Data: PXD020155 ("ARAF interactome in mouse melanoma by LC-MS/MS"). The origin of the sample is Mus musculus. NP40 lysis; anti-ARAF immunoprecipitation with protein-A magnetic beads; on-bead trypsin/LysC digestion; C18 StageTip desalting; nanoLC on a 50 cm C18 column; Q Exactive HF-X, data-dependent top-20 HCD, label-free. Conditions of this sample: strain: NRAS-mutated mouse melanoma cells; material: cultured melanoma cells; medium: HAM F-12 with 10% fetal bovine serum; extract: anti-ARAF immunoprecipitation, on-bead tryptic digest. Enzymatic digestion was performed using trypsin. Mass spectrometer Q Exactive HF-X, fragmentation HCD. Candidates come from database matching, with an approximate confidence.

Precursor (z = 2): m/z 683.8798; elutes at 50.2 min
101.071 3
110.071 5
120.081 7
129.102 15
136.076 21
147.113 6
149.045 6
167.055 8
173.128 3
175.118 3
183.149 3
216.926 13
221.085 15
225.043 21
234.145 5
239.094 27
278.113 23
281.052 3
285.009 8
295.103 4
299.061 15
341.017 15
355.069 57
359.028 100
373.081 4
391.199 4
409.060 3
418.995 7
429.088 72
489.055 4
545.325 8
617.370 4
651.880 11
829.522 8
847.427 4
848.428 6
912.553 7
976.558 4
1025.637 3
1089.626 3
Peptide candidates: {"YNIM[Oxidation]LVRLNSK": "very strong"}
Calculated mass: 1365.7439 Da; Error: +0.9 ppm; Observed mass: 1365.745 Da
Annotated peaks:
129.102  y(1)-18
136.076  Y immonium
147.113  y(1)
234.145  y(2)
278.113  b(2)
391.199  b(3)
545.325  y(9)(2+)
617.370  y(5)
651.880  parent-64(2+)
829.522  y(7)
976.558  y(8)
1025.637  y(9)-64